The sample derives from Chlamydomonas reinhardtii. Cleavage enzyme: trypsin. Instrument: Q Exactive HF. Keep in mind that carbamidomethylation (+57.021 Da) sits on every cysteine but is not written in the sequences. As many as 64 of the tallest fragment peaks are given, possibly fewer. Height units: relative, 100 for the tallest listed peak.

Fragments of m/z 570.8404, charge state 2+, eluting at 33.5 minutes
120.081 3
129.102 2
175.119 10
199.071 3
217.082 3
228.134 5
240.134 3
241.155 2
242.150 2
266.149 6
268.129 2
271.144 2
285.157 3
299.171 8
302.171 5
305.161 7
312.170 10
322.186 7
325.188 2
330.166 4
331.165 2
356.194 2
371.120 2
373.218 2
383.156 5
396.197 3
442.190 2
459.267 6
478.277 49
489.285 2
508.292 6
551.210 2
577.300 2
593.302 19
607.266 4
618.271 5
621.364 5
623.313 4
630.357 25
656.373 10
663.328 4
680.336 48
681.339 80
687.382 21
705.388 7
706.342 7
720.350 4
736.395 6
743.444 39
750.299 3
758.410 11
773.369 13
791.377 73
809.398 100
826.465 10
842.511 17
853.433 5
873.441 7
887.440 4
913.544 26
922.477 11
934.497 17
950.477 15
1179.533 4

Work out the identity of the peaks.
y1 +R 175.119
y3 +PT 373.218
y6 +GSL 630.357
y7 +L 743.444
y8 +V 842.511
y9 +A 913.544
b2 +IN 228.134
b3 +A 299.171
y3-NH3 356.194

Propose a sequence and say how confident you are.
- INAVLGSLPTR (99%)

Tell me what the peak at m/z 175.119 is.
The peak at m/z 175.119 is assigned to y1, which represents the last residue (R), charge 1+.

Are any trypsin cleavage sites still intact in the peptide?
No missed cleavages.

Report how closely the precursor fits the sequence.
That is an error of 0.0 ppm, since the calculated m/z is 570.8404.

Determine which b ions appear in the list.
b2 and b3.